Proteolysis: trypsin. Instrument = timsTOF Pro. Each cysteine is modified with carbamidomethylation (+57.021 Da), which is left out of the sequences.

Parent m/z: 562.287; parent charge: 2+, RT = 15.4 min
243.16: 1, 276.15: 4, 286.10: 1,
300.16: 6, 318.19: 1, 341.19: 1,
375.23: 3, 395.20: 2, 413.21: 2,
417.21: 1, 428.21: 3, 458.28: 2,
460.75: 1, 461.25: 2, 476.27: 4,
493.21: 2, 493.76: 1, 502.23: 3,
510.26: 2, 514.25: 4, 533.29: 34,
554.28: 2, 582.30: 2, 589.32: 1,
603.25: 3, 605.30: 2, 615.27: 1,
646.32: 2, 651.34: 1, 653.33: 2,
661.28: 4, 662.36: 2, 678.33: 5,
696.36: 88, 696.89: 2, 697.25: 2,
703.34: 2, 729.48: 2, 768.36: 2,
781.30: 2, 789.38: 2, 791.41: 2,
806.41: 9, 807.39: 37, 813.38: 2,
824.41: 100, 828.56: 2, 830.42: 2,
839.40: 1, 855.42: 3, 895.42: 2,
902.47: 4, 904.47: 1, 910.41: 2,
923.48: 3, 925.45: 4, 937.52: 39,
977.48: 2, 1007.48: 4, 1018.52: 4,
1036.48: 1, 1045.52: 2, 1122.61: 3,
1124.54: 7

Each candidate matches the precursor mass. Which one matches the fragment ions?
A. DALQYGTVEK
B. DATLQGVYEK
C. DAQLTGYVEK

DALQYGTVEK, candidate A. b and y ions matched in the spectrum: 9 for A, 2 for B and 5 for C.

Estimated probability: 0.99
Ion assignments:
y7	824.41
y6	696.36
y8	937.52
y7-17	807.39
y5	533.29
y7-18	806.41
b3	300.16
y2	276.15
y4	476.27
b4	428.21
y3	375.23
b8-18	830.42
y8-17(2+)	460.75